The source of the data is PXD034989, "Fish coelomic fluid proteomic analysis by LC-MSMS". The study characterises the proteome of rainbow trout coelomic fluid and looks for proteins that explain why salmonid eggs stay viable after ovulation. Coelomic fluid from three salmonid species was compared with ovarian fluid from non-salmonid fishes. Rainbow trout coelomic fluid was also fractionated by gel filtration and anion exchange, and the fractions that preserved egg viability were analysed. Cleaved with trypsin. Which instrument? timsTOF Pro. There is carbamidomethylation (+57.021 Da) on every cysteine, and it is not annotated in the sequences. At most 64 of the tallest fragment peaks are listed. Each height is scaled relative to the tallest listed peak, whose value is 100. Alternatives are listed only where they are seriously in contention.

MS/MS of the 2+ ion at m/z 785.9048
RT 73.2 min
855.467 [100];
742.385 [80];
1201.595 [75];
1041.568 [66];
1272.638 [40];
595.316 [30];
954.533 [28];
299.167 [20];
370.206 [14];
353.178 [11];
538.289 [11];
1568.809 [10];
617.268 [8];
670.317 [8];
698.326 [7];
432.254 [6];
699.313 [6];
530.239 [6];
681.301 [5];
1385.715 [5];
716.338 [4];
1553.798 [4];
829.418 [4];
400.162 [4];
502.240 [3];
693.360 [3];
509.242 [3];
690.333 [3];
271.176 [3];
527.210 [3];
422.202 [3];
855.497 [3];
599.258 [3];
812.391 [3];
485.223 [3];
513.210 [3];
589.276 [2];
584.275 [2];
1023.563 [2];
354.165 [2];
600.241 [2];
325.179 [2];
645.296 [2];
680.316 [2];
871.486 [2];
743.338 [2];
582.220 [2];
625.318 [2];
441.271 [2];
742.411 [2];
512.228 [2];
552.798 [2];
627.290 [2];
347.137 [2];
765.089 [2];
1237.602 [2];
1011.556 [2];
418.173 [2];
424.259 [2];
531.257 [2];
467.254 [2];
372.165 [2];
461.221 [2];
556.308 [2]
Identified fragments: 271.176 -> a3 | 299.167 -> b3 | 347.137 -> int(CSV) | 353.178 -> b4-NH3 | 370.206 -> b4 | 418.173 -> int(ACSV) | 432.254 -> y4 | 502.240 -> a5 | 512.228 -> b5-H2O | 513.210 -> b5-NH3 | 530.239 -> b5 | 589.276 -> a6 | 595.316 -> y5 | 599.258 -> b6-H2O | 600.241 -> b6-NH3 | 617.268 -> b6 | 693.360 -> y12(2+) | 698.326 -> b7-H2O | 699.313 -> b7-NH3 | 716.338 -> b7 | 742.385 -> y6 | 812.391 -> b8-NH3 | 829.418 -> b8 | 855.467 -> y7 | 954.533 -> y8 | 1023.563 -> y9-H2O | 1041.568 -> y9 | 1201.595 -> y10 | 1272.638 -> y11 | 1385.715 -> y12
Candidate peptides:
  ANLACSVIFYTGVR | high
Chemical formula: C70H111N19O20S
Calculated monoisotopic mass: 1569.7973 Da
Precursor error: -1.5 ppm
Matched intensity: 84%